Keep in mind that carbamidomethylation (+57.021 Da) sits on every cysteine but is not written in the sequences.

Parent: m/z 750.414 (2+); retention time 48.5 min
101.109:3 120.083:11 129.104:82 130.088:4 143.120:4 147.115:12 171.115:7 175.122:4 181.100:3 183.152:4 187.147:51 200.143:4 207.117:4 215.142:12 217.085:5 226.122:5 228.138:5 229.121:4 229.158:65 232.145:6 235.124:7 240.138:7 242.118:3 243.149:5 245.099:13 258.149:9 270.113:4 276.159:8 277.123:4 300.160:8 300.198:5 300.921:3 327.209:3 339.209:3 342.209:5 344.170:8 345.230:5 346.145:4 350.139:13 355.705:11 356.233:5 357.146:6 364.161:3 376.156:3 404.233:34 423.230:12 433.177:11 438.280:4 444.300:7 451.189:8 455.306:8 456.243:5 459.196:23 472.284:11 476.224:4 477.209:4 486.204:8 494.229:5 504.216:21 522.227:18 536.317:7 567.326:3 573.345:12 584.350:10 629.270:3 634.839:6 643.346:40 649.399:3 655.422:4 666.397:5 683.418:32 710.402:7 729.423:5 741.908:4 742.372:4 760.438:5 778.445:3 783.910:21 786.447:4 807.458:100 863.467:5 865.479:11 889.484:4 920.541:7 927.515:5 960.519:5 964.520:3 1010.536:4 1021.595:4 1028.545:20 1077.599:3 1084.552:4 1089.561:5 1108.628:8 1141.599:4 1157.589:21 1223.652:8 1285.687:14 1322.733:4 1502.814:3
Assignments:
* 101.109 = immonium K
* 120.083 = immonium F
* 129.104 = y1-H2O
* 130.088 = y1-NH3
* 147.115 = y1
* 187.147 = a2
* 215.142 = b2
* 258.149 = y2-H2O
* 276.159 = y2
* 423.230 = y3
* 472.284 = b4
* 536.317 = y4
* 634.839 = y10-NH3++
* 643.346 = y10++
* 649.399 = y5
* 760.438 = y6-H2O
* 778.445 = y6
* 865.479 = y7
* 964.520 = b8
* 1010.536 = y8-H2O
* 1028.545 = y8
* 1077.599 = b9
* 1157.589 = y9
* 1285.687 = y10
Candidate: TIKEYSEILFEK (99%)
PTMs: none; Formula: C70H110N14O22; Matched intensity: 34%; Bond coverage: 10 of 11; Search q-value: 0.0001; Species: Carnobacterium divergens; Residues the ladder does not order: T1-I2
Probable co-eluting peptide: KNLVEVPM(ox)VDSTIPHEVIGR, 3+, precursor 750.41. Ions: y1 175.122, y2 232.145, b2 243.149, y3 345.230, b3 356.233, y4 444.300, b4 455.306, y5 573.345, b5 584.350, b6 683.418, y6 710.402, y7 807.458, y8 920.541, b8 927.515, y9 1021.595, y10 1108.628, y11 1223.652, y12 1322.733

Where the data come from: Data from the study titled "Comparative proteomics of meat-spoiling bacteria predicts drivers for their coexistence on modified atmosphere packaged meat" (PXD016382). Sample conditions: material: bacterial cells; medium: meat simulation medium; time: exponential growth phase. Enzymatic digestion was performed using trypsin. MS instrument: Q Exactive HF-X | fragmentation: HCD.